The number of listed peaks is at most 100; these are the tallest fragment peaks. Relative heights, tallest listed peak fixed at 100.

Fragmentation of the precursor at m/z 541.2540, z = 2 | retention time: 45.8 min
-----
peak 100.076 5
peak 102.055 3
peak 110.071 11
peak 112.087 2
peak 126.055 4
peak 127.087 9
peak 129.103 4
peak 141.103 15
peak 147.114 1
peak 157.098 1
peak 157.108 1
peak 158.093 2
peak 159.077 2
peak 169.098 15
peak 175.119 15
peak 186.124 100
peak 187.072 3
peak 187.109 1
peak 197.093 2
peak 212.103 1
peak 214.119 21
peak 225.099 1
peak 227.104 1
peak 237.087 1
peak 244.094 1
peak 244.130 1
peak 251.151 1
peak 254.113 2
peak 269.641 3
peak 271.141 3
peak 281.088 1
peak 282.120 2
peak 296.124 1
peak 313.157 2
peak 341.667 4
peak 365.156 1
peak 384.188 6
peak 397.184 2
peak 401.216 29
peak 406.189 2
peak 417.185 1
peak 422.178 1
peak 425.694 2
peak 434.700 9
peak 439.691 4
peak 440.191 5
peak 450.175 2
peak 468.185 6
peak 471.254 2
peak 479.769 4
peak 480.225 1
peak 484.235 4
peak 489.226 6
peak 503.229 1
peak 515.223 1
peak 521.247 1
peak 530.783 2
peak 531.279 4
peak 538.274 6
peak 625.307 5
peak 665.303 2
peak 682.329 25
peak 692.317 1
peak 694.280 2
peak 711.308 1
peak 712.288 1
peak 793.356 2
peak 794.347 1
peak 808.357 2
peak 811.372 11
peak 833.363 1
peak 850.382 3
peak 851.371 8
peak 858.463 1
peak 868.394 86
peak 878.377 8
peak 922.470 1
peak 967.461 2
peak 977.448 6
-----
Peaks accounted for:
y1 +R	175.119
y3 +PE	401.216
y4 +H	538.274
y5 +S	625.307
y5++	313.157
y6 +G	682.329
y6++	341.667
y7 +E	811.372
y7++	406.189
y8 +G	868.394
y8++	434.700
y9 +V	967.461
y9++	484.235
b2 +NV	214.119
b3 +G	271.141
y1-H2O	157.108
y1-NH3	158.093
y3-NH3	384.188
y4-NH3	521.247
y6-NH3	665.303
y7-H2O	793.356
y7-NH3	794.347
y7-H2O++	397.184
y8-H2O	850.382
y8-NH3	851.371
y8-H2O++	425.694
b2-NH3	197.093
b3-NH3	254.113
a2	186.124
internal-VG-CO	129.103
internal-VG	157.098
internal-GE-CO	159.077
internal-GE	187.072
internal-SH	225.099
internal-PE	227.104
internal-GEG	244.094
internal-GSH	282.120
imm(E)	102.055
imm(H)	110.071
imm(R-NH3)	112.087
Candidates:
#1 NVGEGSHPER, 0.99
Chemical formula: C43H68N16O17 | Monoisotopic mass: 1080.4948 Da | Explained intensity: 76% | Bonds covered: 8 of 9 | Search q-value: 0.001 | Measured neutral mass: 1080.493 Da | Termini: one end was not made by the enzyme | Order not shown by the fragments: P8-E9

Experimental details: Conditions of this sample: organism: human gut metagenome; material: feces; clinical group: healthy. Cleaved with trypsin. Instrument used: orbitrap. Fragmentation used: HCD.